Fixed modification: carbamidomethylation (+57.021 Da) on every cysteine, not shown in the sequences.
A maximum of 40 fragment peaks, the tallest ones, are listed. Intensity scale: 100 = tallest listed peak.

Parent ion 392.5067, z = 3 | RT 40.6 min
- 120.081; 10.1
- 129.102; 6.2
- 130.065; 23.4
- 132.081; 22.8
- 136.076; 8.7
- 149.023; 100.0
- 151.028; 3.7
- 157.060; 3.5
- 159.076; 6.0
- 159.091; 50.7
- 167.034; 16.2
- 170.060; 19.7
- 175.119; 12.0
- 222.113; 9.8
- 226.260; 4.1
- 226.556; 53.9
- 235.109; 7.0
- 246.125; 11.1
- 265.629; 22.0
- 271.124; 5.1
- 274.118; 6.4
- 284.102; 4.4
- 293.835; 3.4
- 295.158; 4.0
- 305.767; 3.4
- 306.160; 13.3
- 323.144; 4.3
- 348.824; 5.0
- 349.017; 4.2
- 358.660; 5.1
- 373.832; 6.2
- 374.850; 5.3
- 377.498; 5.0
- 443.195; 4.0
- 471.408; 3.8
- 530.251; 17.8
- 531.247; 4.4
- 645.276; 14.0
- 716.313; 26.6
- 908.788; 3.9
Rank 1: WSWADSHMR
Conf.: almost certain, 99%
Other possibilities: none
PTMs: none; Elemental formula: C52H70N16O14S; Error: +0.4 ppm; Backbone bonds with an ion: 7 of 8; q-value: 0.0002; Observed mass: 1174.498 Da; Order taken from the database: W1-S2
Ion assignments: 175.119 [y1], 306.160 [y2], 222.113 [y3²⁺], 530.251 [y4], 265.629 [y4²⁺], 645.276 [y5], 323.144 [y5²⁺], 716.313 [y6], 358.660 [y6²⁺], 274.118 [b2], 246.125 [a2], 159.091 [W immonium]

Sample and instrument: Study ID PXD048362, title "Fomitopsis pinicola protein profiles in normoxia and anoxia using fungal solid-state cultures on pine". Species: Fomitopsis pinicola. Peptides were produced with trypsin as the protease. Data were collected on Orbitrap Exploris 480.